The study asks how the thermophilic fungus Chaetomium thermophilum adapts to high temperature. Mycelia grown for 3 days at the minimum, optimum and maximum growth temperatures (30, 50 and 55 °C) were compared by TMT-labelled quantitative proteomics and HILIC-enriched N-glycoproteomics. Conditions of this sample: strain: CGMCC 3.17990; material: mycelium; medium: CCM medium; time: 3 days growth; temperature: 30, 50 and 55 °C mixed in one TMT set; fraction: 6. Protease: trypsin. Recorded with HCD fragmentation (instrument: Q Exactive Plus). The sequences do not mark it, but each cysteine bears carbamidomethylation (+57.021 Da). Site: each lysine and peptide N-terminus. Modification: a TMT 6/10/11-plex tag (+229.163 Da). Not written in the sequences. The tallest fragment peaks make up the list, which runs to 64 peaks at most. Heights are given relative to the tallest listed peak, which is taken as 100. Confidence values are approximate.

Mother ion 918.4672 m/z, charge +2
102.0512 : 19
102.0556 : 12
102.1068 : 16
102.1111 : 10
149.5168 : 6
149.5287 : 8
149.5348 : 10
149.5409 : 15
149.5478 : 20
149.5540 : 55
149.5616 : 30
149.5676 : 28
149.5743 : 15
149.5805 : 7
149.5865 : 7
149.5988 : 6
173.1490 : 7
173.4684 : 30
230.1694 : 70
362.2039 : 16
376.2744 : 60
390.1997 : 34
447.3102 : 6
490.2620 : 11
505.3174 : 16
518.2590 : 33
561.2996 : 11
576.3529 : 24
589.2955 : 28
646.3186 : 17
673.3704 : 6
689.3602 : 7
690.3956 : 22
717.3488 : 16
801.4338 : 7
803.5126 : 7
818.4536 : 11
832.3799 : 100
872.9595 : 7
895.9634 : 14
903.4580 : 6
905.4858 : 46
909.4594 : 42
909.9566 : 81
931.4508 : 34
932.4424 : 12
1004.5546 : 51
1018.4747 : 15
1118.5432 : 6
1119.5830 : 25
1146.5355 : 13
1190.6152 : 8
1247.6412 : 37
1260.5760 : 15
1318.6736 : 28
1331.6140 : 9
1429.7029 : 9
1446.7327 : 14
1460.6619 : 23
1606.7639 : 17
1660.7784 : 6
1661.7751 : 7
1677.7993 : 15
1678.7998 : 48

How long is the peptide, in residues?
Residue count: 13.

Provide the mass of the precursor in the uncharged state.
From (m/z − 1.00728) × 2 we get 1834.920 Da.

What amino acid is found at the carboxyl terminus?
Lysine [K].

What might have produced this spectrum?
CQAGADVSQNAEK
Conf.: 0.99

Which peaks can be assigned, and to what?
376.2744 → y1
505.3174 → y2
576.3529 → y3
690.3956 → y4
818.4536 → y5
905.4858 → y6
1004.5546 → y7
1119.5830 → y8
1190.6152 → y9
1247.6412 → y10
1318.6736 → y11
1446.7327 → y12
390.1997 → b1
518.2590 → b2
589.2955 → b3
646.3186 → b4
717.3488 → b5
832.3799 → b6
931.4508 → b7
1018.4747 → b8
1146.5355 → b9
1260.5760 → b10
1331.6140 → b11
1460.6619 → b12
673.3704 → y4-NH3
801.4338 → y5-NH3
1429.7029 → y12-NH3
362.2039 → a1
490.2620 → a2
561.2996 → a3
689.3602 → a5
903.4580 → a7
1118.5432 → a9
909.4594 → prec-H2O++
909.9566 → prec-NH3++
102.0556 → imm. E
230.1694 → intact tag